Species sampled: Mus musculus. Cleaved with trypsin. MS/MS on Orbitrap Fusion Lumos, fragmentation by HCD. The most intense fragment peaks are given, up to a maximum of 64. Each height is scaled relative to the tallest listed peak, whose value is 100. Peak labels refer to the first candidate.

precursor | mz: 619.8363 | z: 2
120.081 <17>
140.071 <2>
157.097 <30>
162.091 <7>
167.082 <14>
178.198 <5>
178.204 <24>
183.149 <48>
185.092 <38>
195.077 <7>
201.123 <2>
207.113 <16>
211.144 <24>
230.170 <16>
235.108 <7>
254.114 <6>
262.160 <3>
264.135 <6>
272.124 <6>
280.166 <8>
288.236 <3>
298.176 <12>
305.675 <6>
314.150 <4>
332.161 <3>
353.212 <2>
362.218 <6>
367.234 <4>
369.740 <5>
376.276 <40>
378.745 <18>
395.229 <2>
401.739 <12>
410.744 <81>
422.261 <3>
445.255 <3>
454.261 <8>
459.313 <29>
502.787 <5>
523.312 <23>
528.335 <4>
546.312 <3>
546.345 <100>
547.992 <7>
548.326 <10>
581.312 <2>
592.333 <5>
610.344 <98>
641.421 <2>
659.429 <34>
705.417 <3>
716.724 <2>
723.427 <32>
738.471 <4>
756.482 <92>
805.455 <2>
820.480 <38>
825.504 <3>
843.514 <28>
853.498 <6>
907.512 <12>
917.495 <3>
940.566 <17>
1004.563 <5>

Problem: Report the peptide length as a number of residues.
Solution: 9 amino acid residues.

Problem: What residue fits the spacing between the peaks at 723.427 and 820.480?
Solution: Subtraction gives 97.053, which matches the residue mass of proline (P) (97.053).

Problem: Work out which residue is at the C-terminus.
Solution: The residue is lysine (K).

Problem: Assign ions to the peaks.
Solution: 120.08 is imm(F), 207.11 is a2, 230.17 is tag ion, 235.11 is b2, 254.11 is SPS-H2O internal, 272.12 is SPS internal, 280.17 is SPL-H2O internal, 298.18 is SPL internal, 314.15 is b3-H2O, 332.16 is b3, 353.21 is y4-H2O(2+), 362.22 is y4(2+), 376.28 is y1, 378.75 is y5-CH4SO(2+), 395.23 is PSPL internal, 401.74 is y5-H2O(2+), 410.74 is y5(2+), 422.26 is y6-CH4SO(2+), 445.26 is y6-H2O(2+), 454.26 is y6(2+), 459.31 is y2-CH4SO, 502.79 is y7(2+), 523.31 is y2, 546.35 is y3-CH4SO, 592.33 is y3-H2O, 610.34 is y3, 659.43 is y4-CH4SO, 705.42 is y4-H2O, 723.43 is y4, 756.48 is y5-CH4SO, 820.48 is y5, 843.51 is y6-CH4SO, 907.51 is y6, 940.57 is y7-CH4SO, 1004.56 is y7

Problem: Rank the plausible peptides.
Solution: FSPSPLSM(ox)K(tmt)
Estimated probability: 99%
Other contenders: none in contention